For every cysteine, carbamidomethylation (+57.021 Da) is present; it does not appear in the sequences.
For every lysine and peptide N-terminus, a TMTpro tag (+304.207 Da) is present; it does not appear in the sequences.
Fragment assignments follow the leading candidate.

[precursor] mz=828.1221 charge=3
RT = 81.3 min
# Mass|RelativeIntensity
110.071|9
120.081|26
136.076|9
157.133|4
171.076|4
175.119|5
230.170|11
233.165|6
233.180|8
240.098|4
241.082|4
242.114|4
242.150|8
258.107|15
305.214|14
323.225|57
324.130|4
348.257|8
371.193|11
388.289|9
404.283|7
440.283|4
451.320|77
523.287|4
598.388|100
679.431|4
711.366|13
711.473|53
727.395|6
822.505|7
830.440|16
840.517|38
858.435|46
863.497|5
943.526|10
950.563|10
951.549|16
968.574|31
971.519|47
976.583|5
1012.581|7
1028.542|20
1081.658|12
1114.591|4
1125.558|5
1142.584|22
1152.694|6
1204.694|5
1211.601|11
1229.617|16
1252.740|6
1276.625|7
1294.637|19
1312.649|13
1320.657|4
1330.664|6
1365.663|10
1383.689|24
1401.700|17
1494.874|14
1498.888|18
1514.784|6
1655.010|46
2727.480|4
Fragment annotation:
120.081	immonium F
240.098	internal QE-H2O
242.150	internal IQ
258.107	internal QE
305.214	intact tag
371.193	internal IQE
451.320	y1
523.287	b2
598.388	y2
711.366	b4
711.473	y3
822.505	y4-H2O
830.440	a5
840.517	y4
858.435	b5
943.526	a6
950.563	y5-H2O
951.549	y5-NH3
968.574	y5
971.519	b6
1028.542	b7
1081.658	y6
1114.591	a8
1125.558	b8-NH3
1142.584	b8
1152.694	y7
1211.601	b9-H2O
1229.617	b9
1312.649	b10-H2O
1330.664	b10
1383.689	b11-H2O
1401.700	b11
1514.784	b12
Peptide: MSSTFIGNSTAIQELFK
Assignment confidence: likely, 70%
Other candidates: M(ox)ASTFIGNSTAIQELFK (unlikely, 20%)

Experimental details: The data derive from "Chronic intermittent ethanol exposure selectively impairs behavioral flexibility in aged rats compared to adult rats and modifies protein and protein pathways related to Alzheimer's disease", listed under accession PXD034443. The sample derives from Rattus norvegicus. Conditions of this sample: material: hippocampus; time: aged (70 weeks old at start); tmt mix: ethanol gavage and water gavage rats; fraction: 16. The proteins underwent trypsin digestion. The instrument was Q Exactive HF.